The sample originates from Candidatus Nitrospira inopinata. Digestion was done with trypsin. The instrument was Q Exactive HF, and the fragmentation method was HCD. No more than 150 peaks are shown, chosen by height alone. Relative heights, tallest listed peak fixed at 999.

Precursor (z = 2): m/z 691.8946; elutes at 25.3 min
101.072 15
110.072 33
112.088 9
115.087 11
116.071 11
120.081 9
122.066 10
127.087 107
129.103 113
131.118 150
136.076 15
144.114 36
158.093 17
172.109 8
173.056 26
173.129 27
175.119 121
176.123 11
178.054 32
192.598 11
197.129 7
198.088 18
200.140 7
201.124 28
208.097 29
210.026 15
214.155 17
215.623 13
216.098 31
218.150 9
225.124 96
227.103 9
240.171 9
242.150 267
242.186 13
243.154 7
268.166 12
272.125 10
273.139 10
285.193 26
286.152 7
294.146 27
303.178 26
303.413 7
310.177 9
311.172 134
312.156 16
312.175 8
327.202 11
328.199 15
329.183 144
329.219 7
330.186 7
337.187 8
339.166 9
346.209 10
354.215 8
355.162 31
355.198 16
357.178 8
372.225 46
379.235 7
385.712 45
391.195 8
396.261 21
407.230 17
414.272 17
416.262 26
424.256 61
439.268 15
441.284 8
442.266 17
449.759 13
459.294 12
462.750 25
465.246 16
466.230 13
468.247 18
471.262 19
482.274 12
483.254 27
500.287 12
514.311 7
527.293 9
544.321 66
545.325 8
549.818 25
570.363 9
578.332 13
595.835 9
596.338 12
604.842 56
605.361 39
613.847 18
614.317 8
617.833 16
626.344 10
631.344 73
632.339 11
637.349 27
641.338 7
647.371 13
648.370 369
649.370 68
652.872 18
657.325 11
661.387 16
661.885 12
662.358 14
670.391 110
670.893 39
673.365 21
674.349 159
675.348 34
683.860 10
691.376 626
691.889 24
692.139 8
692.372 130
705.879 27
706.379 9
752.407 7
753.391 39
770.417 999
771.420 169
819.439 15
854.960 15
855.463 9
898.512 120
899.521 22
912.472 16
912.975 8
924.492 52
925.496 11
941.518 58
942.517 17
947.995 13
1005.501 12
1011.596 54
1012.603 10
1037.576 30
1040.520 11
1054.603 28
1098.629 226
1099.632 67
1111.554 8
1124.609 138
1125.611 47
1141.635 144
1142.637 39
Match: IQSLK[Carbamyl]PEQIQR [probable, 90%]
Modified residues: carbamylation on K5
Chemical formula: C59H103N19O19
Calculated mass: 1381.7678 Da
Matched intensity: 49%
Species: Candidatus Nitrospira
Neutral mass: 1381.775 Da
Stretches of unproven order: I1-Q2
Interpreted peaks:
- 101.072: Q immonium
- 112.088: R-NH3 immonium
- 158.093: y_1-NH3
- 173.129: int. SL-CO
- 175.119: y_1
- 176.123: y_1 iso1
- 198.088: int. QS-H2O
- 201.124: int. SL
- 214.155: a_2
- 216.098: int. QS
- 225.124: b_2-NH3
- 227.103: int. PE
- 242.150: b_2
- 243.154: b_2 iso1
- 285.193: int. LK[Carbamyl]
- 286.152: y_2-NH3
- 303.178: y_2
- 311.172: b_3-H2O
- 312.156: b_3-NH3
- 312.175: b_3-H2O iso1
- 329.183: b_3
- 330.186: b_3 iso1
- 337.187: y_5++
- 354.215: int. SLK[Carbamyl]-H2O
- 355.162: int. PEQ
- 372.225: int. SLK[Carbamyl]
- 385.712: y_6++
- 414.272: a_4
- 416.262: y_3
- 424.256: b_4-H2O
- 442.266: b_4
- 462.750: y_7-NH3++
- 468.247: int. PEQI
- 471.262: y_7++
- 500.287: int. QSLK[Carbamyl]
- 527.293: y_4-NH3
- 544.321: y_4
- 545.325: y_4 iso1
- 595.835: b_10-H2O++
- 596.338: b_5-NH3
- 604.842: b_10++
- 626.344: y_10-H2O++
- 673.365: y_5
- 691.889: p++
- 752.407: y_6-H2O
- 753.391: y_6-NH3
- 770.417: y_6
- 771.420: y_6 iso1
- 924.492: y_7-NH3
- 925.496: y_7-NH3 iso1
- 941.518: y_7
- 942.517: y_7 iso1
- 1037.576: y_8-NH3
- 1054.603: y_8
- 1124.609: y_9-NH3
- 1125.611: y_9-NH3 iso1
- 1141.635: y_9
- 1142.637: y_9 iso1